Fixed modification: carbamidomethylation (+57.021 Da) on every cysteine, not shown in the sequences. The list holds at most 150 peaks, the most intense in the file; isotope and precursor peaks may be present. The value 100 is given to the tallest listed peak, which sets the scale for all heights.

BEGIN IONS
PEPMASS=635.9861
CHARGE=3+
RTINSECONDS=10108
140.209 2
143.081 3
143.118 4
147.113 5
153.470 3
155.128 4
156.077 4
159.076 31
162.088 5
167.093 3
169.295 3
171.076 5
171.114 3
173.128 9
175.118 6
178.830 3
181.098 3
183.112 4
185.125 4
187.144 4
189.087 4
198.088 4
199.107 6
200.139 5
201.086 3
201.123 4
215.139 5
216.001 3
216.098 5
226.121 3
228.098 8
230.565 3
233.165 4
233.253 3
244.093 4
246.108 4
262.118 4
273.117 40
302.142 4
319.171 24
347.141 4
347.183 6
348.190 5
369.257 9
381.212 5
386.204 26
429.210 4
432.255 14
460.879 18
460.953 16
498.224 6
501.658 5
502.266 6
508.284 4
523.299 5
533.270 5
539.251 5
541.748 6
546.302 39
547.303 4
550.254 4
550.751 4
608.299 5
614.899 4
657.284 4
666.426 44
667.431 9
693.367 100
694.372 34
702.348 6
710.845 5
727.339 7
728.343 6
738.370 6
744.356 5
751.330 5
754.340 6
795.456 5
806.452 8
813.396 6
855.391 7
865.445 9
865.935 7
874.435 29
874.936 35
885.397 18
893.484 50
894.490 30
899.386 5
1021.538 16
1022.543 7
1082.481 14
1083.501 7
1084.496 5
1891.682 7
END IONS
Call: SASTSSHNLQSIFNIGSR
Conf.: high, 99%
Modifications: none; Monoisotopic mass: 1904.9341 Da; Precursor mass error: +1.3 ppm; Explained intensity: 58%; Protein match: Matrin-3 (MATR3, P43243); Protein positions: 75-92; Protein's organism: Homo sapiens; Observed mass: 1904.936 Da
Peak labels: y1 (175.12), y3 (319.17), y4 (432.26), y5 (546.30), y6 (693.37), y6++ (347.18), y7 (806.45), y8 (893.48), y9 (1021.54), y16++ (874.44), b2 (159.08), b3 (246.11), b9 (885.40), b11++ (550.75), y3-NH3 (302.14), y9-H2O++ (502.27), b3-H2O (228.10), b10-H2O++ (498.22), b11-H2O (1082.48), b11-H2O++ (541.75), IG-CO internal (143.12), ST-H2O internal (171.08), IG internal (171.11), SI-CO internal (173.13), SI-H2O internal (183.11), ST internal (189.09), QS-H2O internal (198.09), SI internal (201.12), QS internal (216.10), FN internal (262.12), SIF internal (348.19), y5 M+1 (547.30), y6 M+1 (694.37), y16++ M+1 (874.94), y8 M+1 (894.49), y9 M+1 (1022.54)

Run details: In terms of species, the sample is from Homo sapiens. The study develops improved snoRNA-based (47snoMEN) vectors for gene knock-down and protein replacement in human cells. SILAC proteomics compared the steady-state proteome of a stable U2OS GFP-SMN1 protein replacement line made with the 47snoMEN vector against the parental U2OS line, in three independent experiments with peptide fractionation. Conditions of this sample: strain: U2OS; material: whole cell lysate; method: SILAC (light vs heavy arginine), Q Exactive Top10 DDA. Fragmentation method: HCD.